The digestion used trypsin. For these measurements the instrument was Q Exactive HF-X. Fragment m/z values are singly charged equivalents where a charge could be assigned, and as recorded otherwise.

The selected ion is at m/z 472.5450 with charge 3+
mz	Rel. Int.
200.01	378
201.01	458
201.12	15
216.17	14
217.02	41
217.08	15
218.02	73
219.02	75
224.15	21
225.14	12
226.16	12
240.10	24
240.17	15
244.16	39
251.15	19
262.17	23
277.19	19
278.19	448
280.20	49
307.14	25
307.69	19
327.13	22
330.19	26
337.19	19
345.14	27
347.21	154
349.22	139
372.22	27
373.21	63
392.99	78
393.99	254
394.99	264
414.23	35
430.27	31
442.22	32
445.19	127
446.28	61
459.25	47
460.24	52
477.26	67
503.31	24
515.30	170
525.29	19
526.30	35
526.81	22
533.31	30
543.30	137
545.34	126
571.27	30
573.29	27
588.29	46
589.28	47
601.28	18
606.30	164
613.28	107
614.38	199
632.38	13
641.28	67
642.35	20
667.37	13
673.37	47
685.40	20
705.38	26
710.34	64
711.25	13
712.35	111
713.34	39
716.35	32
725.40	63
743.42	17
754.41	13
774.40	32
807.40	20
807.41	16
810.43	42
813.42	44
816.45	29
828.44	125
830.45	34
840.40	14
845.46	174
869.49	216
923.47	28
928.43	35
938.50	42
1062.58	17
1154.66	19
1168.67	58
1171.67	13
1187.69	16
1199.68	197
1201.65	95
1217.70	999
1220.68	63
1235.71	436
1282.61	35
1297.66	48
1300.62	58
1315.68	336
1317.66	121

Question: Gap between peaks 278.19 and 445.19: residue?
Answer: The residue matching the gap of 167.00 is serine (S) with phosphorylation, residue mass 167.00.

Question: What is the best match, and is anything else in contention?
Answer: K[Label:2H(4)]EQSEVS[Phospho]VS[Phospho]PR[Label:13C(6)]
Estimated probability: 99%

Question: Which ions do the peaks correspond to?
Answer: 278.19 = y2, 445.19 = y3, 262.17 = b2, 477.26 = b4, 606.30 = b5, 705.38 = b6, 347.21 = y3-H3PO4, 446.28 = y4-H3PO4, 613.28 = y5-H3PO4, 307.14 = y5-H3PO4²⁺, 712.35 = y6-H3PO4, 928.43 = y8-H3PO4, 244.16 = b2-H2O, 372.22 = b3-H2O, 373.21 = b3-NH3, 459.25 = b4-H2O, 460.24 = b4-NH3, 588.29 = b5-H2O, 589.28 = b5-NH3, 774.40 = b7-H3PO4, 327.13 = int EQS-H2O, 345.14 = int EQS, 713.34 = y6-H3PO4 13C

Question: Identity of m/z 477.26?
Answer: The peak at m/z 477.26 is b4: the first 4 residues (KEQS), charge 1+.

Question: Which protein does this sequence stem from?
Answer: Arginine/serine-rich coiled-coil protein 2 (RSRC2, Q7L4I2), residues 24 to 34.

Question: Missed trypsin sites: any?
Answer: No, none.

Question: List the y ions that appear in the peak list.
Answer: y2 and y3.